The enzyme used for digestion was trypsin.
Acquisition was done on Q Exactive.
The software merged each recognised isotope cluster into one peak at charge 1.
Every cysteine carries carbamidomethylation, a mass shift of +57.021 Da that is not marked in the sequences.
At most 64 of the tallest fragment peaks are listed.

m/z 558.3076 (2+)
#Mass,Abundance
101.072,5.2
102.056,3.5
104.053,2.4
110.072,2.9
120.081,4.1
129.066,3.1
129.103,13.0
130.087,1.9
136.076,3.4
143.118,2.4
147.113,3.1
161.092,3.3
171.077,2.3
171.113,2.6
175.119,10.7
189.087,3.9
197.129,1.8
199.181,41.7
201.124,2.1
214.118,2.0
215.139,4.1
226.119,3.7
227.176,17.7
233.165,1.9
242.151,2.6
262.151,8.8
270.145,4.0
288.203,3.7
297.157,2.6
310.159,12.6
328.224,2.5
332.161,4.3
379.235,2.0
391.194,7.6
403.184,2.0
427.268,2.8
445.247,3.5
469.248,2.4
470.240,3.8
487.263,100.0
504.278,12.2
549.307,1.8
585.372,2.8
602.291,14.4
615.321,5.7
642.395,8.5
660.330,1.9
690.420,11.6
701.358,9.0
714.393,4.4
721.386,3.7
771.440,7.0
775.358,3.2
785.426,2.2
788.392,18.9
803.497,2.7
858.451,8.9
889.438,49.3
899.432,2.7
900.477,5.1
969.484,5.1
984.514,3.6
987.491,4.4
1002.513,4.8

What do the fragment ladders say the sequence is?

Given a precursor m/z of 558.3076 and a charge of 2+, the neutral mass equals 1114.601 Da.

y ladder, read from the C-terminal end, beginning with water plus a proton (19.018):
y1 175.119: +156.101 = R
y? 487.263: +312.144 = a stretch of undetermined residues
y? 602.291: +115.028 = D
y? 701.358: +99.067 = V
y? 788.392: +87.034 = S
y? 889.438: +101.046 = T
What remains between the final y ion and the whole peptide (MH+)? 226.17 = maybe L/I + L/I

b-ion series, N-terminus onward, starting at 1.007 (a proton):
b2 227.176: +226.169 = maybe L/I + L/I
b3 328.224: +101.048 = T

From these steps alone: (226.169 Da)TSVD(312.144 Da)R.

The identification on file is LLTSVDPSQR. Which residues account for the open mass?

226.169: LL, 226.168 by calculation
312.144: PSQ, 312.143 by calculation
Whole peptide: calculated 1114.598 Da, measured 1114.601.

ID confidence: 99%
Assigned peaks:
175.119 y1
487.263 y4
602.291 y5
701.358 y6
788.392 y7
889.438 y8
227.176 b2
328.224 b3
469.248 y4-H2O
470.240 y4-NH3
984.514 y9-H2O
199.181 a2
549.307 parent-H2O++
161.092 internal TS-CO
171.077 internal TS-H2O
189.087 internal TS
197.129 internal LT-H2O
215.139 internal LT
403.184 internal TSVD
101.072 Imm-Q